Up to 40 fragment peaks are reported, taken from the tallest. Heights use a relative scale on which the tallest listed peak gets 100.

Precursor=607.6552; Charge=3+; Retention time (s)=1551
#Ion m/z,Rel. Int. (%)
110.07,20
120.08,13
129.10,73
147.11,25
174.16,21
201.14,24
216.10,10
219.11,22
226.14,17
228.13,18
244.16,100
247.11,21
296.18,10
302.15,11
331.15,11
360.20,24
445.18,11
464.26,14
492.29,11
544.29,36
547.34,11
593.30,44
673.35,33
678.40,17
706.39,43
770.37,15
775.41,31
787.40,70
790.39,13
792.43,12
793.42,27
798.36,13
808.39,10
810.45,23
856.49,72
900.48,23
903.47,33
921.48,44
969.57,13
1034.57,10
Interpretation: LNVHELSQLNESNVPK
Certainty: 99%
Alternative assignments: none in contention
Calculated monoisotopic mass: 1819.9428 Da | Share of listed intensity explained: 43% | Bonds covered: 8 of 15
Fragment assignments: imm(H) (110.07) | int. SQ (216.10) | b2 (228.13) | b4 (464.26) | b5 (593.30) | y6 (673.35) | a6 (678.40) | b6 (706.39) | y7-17 (770.37) | b7-18 (775.41) | y7 (787.40) | b7 (793.42) | y8 (900.48) | b8-18 (903.47) | b8 (921.48) | b9 (1034.57)

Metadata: The enzyme used for digestion was trypsin.